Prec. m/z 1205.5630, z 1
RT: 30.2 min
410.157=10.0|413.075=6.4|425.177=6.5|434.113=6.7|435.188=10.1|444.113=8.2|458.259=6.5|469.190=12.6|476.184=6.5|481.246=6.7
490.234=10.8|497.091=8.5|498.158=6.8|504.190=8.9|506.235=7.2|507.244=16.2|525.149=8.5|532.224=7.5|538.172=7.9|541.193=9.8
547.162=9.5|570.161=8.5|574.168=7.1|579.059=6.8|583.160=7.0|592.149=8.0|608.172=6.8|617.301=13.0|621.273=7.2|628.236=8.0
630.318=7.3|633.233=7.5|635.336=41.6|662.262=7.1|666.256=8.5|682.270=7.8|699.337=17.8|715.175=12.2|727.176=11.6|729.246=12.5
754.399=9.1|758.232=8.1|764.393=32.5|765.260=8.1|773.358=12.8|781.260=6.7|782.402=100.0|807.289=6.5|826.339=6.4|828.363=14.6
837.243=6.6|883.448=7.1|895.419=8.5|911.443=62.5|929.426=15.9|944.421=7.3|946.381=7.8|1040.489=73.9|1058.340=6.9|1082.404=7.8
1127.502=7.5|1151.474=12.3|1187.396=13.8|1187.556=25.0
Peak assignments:
m/z 507.244: b4
m/z 635.336: b5
m/z 699.337: y5
m/z 754.399: a6
m/z 764.393: b6-H2O
m/z 782.402: b6
m/z 828.363: y6
m/z 883.448: a7
m/z 911.443: b7
m/z 929.426: y7
m/z 1040.489: b8
m/z 1187.556: parent-H2O
Candidates, best first:
  LYTEKFEEF: 0.99
Mods: none; Calculated monoisotopic mass: 1204.5652 Da; Precursor error: -7.9 ppm; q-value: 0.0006

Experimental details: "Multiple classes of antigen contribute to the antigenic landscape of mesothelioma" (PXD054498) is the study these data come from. Sample source (organism): Homo sapiens. No protease was used to prepare these peptides. Instrument: Bruker Daltonics timsTOF series.